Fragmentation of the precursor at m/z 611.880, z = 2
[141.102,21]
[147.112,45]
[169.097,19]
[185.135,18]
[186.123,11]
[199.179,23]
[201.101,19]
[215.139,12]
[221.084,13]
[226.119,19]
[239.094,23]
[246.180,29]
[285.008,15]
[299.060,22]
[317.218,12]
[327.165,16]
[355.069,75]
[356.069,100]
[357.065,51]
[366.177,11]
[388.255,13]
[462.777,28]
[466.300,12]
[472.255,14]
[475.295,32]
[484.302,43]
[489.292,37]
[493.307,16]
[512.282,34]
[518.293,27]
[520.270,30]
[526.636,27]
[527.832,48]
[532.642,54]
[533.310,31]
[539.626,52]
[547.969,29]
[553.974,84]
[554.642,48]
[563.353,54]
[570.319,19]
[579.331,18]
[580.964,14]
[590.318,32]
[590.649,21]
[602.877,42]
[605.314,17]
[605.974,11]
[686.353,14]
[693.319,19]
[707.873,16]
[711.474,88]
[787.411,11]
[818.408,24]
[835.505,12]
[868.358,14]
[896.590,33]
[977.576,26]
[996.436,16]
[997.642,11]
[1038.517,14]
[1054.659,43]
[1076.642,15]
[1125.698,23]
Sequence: PAGTGKPLIAAVK, probability 0.99
PTMs: none
Chemical formula: C56H99N15O15
Calculated monoisotopic mass: 1221.7445 Da
Matched intensity: 36%
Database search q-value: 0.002
Annotated peaks: 141.10 is a2, 147.11 is y1, 169.10 is b2, 226.12 is b3, 246.18 is y2, 317.22 is y3, 327.17 is b4, 366.18 is b5-H2O, 388.26 is y4, 466.30 is internal-PLIAA, 489.29 is b11++, 512.28 is b6, 527.83 is y11++, 563.35 is y12++, 602.88 is p-H2O++, 711.47 is y7, 835.51 is b9, 896.59 is y9, 977.58 is b11, 997.64 is y10, 1054.66 is y11, 1076.64 is b12, 1125.70 is y12

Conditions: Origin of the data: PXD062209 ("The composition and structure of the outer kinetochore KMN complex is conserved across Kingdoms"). The sample comes from Arabidopsis thaliana. The sample: material: cell suspension culture; extract: GSrhino affinity purification, on-bead digest. Protease for the digest: trypsin. Run on Q Exactive.